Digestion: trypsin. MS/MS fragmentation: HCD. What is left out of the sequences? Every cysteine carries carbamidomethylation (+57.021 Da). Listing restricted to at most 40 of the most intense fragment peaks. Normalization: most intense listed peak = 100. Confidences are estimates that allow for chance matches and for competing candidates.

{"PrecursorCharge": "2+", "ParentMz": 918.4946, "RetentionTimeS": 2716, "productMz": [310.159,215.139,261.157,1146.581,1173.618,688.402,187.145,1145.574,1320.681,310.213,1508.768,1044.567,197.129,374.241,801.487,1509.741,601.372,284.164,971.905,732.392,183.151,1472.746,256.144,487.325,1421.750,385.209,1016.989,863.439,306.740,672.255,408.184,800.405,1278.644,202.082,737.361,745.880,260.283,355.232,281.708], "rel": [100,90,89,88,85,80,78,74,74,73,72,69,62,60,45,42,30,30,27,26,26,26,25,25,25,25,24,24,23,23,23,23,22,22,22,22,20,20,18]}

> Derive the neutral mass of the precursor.
By the relation M = (m/z − 1.00728) × 2, M is 1834.975 Da.

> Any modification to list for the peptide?
None to report.

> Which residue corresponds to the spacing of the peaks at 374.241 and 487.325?
The difference is 113.084, which corresponds to leucine or isoleucine (L/I), residue mass 113.084.

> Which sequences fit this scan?
LTLSTFENELSNLINK - confident

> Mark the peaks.
187.145: a2
197.129: b2-H2O
202.082: internal SN
215.139: b2
261.157: y2
310.213: b3-H2O
374.241: y3
487.325: y4
601.372: y5
688.402: y6
745.880: y13-H2O 2+
801.487: y7
1044.567: y9
1173.618: y10
1320.681: y11
1508.768: y13

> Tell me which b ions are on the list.
b2.

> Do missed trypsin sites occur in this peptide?
None were missed.